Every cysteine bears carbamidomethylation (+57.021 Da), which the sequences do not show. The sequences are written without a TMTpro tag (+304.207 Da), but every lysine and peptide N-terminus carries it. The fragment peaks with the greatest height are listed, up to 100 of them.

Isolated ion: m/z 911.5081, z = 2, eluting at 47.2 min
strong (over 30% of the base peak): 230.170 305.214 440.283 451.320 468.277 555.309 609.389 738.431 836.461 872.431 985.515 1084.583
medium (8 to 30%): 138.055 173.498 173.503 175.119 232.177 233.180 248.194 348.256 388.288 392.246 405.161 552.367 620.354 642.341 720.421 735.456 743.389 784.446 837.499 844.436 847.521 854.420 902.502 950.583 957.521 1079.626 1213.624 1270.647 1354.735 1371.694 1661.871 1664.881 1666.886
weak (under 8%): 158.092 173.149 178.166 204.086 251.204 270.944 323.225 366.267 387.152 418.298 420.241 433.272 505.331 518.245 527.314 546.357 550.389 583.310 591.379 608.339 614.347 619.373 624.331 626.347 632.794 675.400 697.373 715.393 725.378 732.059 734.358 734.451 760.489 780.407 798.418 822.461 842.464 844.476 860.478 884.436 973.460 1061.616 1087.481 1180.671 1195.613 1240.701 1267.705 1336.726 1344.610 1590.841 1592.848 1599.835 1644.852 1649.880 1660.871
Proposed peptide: YSSTEIVEGTK
Conf.: very high
Mods: only the fixed ones
Formula: C68[13C]14H134N14[15N]4O27
Theoretical neutral mass: 1821.0017 Da
Error: -0.0 ppm
Matched intensity: 63%
Bond coverage: 10 of 10
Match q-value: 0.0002
Observed mass: 1821.002 Da
Residues whose order the peaks leave open: none
Peak labels: whole tag (305.214); SSTE internal (405.161); a1 (440.283); y1 (451.320); b1 (468.277); a2 (527.314); y2 (552.367); b2 (555.309); y3-H2O (591.379); y3 (609.389); a3 (614.347); b3-H2O (624.331); b3 (642.341); a4 (715.393); y4-H2O (720.421); b4-H2O (725.378); y4 (738.431); b4 (743.389); y5 (837.499); a5 (844.436); b5-H2O (854.420); b5 (872.431); precursor-H2O++ (902.502); y6 (950.583); a6 (957.521); b6 (985.515); y7-H2O (1061.616); y7 (1079.626); b7 (1084.583); y8 (1180.671); b8-H2O (1195.613); b8 (1213.624); y9 (1267.705); b9 (1270.647); y10-H2O (1336.726); y10 (1354.735); b10 (1371.694)

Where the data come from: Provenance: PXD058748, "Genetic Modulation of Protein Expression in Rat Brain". The origin of the sample is Rattus norvegicus. Experimental condition: material: whole brain. Enzyme: trypsin. Fragmentation: HCD; instrument: Orbitrap Fusion.